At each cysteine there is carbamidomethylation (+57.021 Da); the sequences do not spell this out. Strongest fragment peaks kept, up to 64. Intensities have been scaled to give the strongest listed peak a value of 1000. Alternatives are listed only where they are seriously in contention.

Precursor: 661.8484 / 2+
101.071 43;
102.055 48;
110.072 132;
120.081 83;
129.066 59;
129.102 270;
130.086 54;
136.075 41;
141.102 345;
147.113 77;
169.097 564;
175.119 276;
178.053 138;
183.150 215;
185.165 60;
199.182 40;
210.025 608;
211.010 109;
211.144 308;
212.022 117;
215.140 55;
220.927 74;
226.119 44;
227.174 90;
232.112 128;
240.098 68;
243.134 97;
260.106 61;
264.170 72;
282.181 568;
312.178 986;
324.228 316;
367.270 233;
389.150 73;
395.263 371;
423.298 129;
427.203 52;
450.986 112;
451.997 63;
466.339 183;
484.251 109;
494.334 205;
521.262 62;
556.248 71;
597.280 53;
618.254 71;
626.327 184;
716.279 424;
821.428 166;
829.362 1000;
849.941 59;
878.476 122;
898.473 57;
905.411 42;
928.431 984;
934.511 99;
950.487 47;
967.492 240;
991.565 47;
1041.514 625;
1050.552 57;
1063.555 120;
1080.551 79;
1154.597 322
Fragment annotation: {"imm. E": 102.055, "imm. H": 110.072, "a2": 141.102, "b2": 169.097, "y1": 175.119, "internal PL-CO": 183.150, "internal LL-CO": 199.182, "internal PL": 211.144, "internal LL": 227.174, "b3-H2O": 264.170, "b3": 282.181, "y2": 312.178, "internal PLL": 324.228, "a4": 367.270, "b4": 395.263, "internal PLLV": 423.298, "y3": 427.203, "a5": 466.339, "b5": 494.334, "y8++": 521.262, "y4": 556.248, "y10++": 626.327, "y5": 716.279, "y6": 829.362, "b8-H2O": 878.476, "y7": 928.431, "y8": 1041.514, "y9": 1154.597}
Best candidate: APLLVLCEDHR (prob. 99%)
Modified residues: only the fixed ones
Precursor error: +0.7 ppm
Bond coverage: 10 of 10
From protein: Histone-lysine N-methyltransferase EHMT1 (EHMT1, Q9H9B1)
Protein positions: 569-579
Species: Homo sapiens
Precursor neutral mass: 1321.682 Da

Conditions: Sample from Homo sapiens. Source instrument: Q Exactive.